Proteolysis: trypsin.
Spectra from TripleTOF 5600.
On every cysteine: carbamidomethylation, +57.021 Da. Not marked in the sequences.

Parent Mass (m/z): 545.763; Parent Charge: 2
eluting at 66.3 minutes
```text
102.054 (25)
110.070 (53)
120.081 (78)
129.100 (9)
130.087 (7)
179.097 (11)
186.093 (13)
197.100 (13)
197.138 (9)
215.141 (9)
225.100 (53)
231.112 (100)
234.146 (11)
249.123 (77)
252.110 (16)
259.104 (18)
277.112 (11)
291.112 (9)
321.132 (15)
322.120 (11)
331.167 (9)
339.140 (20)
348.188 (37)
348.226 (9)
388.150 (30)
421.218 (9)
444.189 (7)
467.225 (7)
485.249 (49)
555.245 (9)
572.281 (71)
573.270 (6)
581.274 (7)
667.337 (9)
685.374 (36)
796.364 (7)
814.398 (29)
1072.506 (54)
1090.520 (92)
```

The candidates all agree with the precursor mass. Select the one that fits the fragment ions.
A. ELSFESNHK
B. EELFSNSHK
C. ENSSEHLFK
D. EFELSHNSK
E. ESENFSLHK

D (EFELSHNSK). Ion types: b and y; matched: 1 for A, 2 for B, 0 for C, 6 for D and 0 for E.

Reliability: 0.99
Matched peaks:
234.15 y2
348.19 y3
485.25 y4
572.28 y5
685.37 y6
814.40 y7
130.09 y1-NH3
331.17 y3-NH3
555.25 y5-NH3
259.10 b2-H2O
388.15 b3-H2O
102.05 a1
249.12 a2
1090.52 prec
225.10 internal SH
252.11 internal HN
321.13 internal SHN-H2O
339.14 internal SHN
467.23 internal ELSH
110.07 H immonium
120.08 F immonium